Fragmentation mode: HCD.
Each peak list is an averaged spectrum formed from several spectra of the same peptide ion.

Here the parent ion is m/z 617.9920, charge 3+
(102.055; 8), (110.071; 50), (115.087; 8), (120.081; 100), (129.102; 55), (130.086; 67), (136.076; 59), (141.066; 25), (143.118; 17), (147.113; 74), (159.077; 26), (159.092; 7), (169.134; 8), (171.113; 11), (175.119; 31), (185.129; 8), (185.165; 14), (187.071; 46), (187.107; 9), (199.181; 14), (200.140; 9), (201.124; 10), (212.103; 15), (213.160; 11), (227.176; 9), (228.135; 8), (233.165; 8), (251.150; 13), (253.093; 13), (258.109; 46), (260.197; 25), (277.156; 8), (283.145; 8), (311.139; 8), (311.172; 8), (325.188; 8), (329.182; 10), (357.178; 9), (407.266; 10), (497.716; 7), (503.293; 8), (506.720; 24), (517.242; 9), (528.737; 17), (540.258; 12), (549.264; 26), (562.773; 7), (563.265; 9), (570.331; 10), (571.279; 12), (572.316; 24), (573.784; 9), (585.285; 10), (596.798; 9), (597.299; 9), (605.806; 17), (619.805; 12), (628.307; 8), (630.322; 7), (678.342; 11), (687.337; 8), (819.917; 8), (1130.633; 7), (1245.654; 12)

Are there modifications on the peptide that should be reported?
Yes. Modification(s): a sodium ion in place of a proton on D7.

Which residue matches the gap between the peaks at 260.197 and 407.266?
The two peaks differ by 147.069; this matches phenylalanine (F), residue mass 147.068.

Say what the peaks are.
110.071: H immonium; 120.081: F immonium; 129.102: y1-H2O; 130.086: y1-NH3; 136.076: Y immonium; 143.118: AV-CO internal; 147.113: y1; 159.077: a2; 171.113: AV internal; 185.165: VL-CO internal; 187.071: b2; 199.181: IL-CO internal; 200.140: NI-CO internal; 212.103: PN internal; 213.160: VL internal; 227.176: IL internal; 228.135: NI internal; 251.150: LH internal; 258.109: b3; 260.197: y2; 277.156: y4-NH3 2+; 283.145: YF-CO internal; 311.139: YF internal; 325.188: PNI internal; 329.182: a4; 357.178: b4; 407.266: y3; 528.737: b10 2+; 570.331: y4; 585.285: b11 2+; 1245.654: y10

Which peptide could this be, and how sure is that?
  ADAVLHDTPNILYFIK + a sodium ion in place of a proton (+21.982 Da) (site open) | high, 99%

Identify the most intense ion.
m/z 120.081 is labelled F immonium, which refers to the immonium ion of phenylalanine.